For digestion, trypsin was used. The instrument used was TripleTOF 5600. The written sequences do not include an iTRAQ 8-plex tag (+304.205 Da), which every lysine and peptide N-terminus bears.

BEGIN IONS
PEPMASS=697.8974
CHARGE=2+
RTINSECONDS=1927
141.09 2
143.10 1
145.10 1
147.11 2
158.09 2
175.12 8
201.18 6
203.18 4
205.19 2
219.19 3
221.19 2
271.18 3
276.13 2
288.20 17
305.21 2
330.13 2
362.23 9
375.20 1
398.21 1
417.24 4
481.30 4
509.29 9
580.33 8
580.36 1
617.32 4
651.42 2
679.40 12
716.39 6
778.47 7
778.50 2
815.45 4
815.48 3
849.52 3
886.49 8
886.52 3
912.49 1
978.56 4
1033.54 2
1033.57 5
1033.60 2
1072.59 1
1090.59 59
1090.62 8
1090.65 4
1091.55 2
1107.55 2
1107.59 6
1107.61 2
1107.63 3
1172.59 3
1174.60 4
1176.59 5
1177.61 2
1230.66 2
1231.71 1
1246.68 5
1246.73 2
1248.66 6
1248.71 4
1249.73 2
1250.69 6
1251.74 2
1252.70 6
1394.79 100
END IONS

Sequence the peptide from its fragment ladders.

The precursor's neutral mass is 1393.780 Da, given m/z 697.8974 and charge 2+.

y series, C-terminal end first, starting from the mass of water plus a proton (19.018):
y1 175.12: +156.10 = R
y2 288.20: +113.08 = L/I
y3 417.24: +129.04 = E
y5 617.32: +200.08 = a gap (could be A + E, or C + P, in either order)
y6 716.39: +99.07 = V
y7 815.45: +99.06 = V
y8 886.49: +71.04 = A
y9 1033.57: +147.08 = F
Mass difference, last y ion to MH+: 361.22 = G with the terminal +304.21

The b-ion series, read from the N-terminus, with a start of 1.007 (one proton):
b1 362.23: +361.22 = G with the terminal +304.21
b2 509.29: +147.06 = F
b3 580.33: +71.04 = A
b4 679.40: +99.07 = V
b5 778.47: +99.07 = V
b7 978.56: +200.09 = a gap (could be A + E, in either order)
b8 1107.59: +129.03 = E
Interval from the last b ion to the full peptide (MH+ less H2O): 269.19 = a gap (could be L/I + R, in either order)

From these steps alone: GFAVV[200.09 Da]ELR. L is written for L/I.

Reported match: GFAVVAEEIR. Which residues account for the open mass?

- AE: calculated 200.080, observed 200.09
Peptide mass: 1393.787 Da (calculated).

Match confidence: secure, 99%
Assigned peaks: y1-NH3 (158.09) | y1 (175.12) | y2-NH3 (271.18) | y2 (288.20) | internal AEE (330.13) | b1 (362.23) | y3 (417.24) | a2 (481.30) | b2 (509.29) | b3 (580.33) | y5 (617.32) | b4 (679.40) | y6 (716.39) | b5 (778.47) | y7 (815.45) | y8 (886.49) | b7 (978.56) | y9 (1033.57) | b8 (1107.59) | parent (1394.79)